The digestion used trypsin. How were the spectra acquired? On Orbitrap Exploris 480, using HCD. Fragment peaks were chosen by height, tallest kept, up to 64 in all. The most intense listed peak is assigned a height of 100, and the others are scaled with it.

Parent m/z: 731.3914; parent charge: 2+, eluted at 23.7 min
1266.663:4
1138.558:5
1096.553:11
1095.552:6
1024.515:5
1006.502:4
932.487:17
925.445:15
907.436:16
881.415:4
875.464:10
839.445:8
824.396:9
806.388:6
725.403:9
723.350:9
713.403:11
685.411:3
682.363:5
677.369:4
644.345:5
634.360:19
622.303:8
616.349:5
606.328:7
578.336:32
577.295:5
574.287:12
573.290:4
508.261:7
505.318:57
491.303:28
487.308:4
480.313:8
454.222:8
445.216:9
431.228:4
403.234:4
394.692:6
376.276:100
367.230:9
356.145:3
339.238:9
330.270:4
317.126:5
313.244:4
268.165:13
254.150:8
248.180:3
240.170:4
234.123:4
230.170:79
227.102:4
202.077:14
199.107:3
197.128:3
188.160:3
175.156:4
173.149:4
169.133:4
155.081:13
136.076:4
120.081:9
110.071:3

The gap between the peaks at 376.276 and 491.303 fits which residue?
Gap 115.027: aspartate (D), residue mass 115.027.

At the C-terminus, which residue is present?
That is lysine (K).

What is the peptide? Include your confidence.
#1 VPGLYGPTADDK[TMT6plex], 99%

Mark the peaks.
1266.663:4 ?
1138.558:5 ?
1096.553:11 ?
1095.552:6 y8
1024.515:5 ?
1006.502:4 ?
932.487:17 y7
925.445:15 ?
907.436:16 ?
881.415:4 ?
875.464:10 y6
839.445:8 ?
824.396:9 ?
806.388:6 ?
725.403:9 ?
723.350:9 ?
713.403:11 ?
685.411:3 ?
682.363:5 ?
677.369:4 y4
644.345:5 ?
634.360:19 ?
622.303:8 ?
616.349:5 ?
606.328:7 y3
578.336:32 ?
577.295:5 ?
574.287:12 ?
573.290:4 ?
508.261:7 ?
505.318:57 ?
491.303:28 y2
487.308:4 ?
480.313:8 ?
454.222:8 ?
445.216:9 ?
431.228:4 internal-PGLY
403.234:4 ?
394.692:6 ?
376.276:100 y1
367.230:9 b4
356.145:3 ?
339.238:9 a4
330.270:4 ?
317.126:5 ?
313.244:4 ?
268.165:13 internal-PGL
254.150:8 b3
248.180:3 ?
240.170:4 ?
234.123:4 ?
230.170:79 whole tag
227.102:4 ?
202.077:14 ?
199.107:3 ?
197.128:3 b2
188.160:3 ?
175.156:4 ?
173.149:4 ?
169.133:4 a2
155.081:13 ?
136.076:4 imm. Y
120.081:9 ?
110.071:3 ?

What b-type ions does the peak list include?
b2, b3 and b4.

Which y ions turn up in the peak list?
y1, y2, y3, y4, y6, y7 and y8.

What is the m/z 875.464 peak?
m/z 875.464 = y6; the last 6 residues (PTADDK), charge 1+.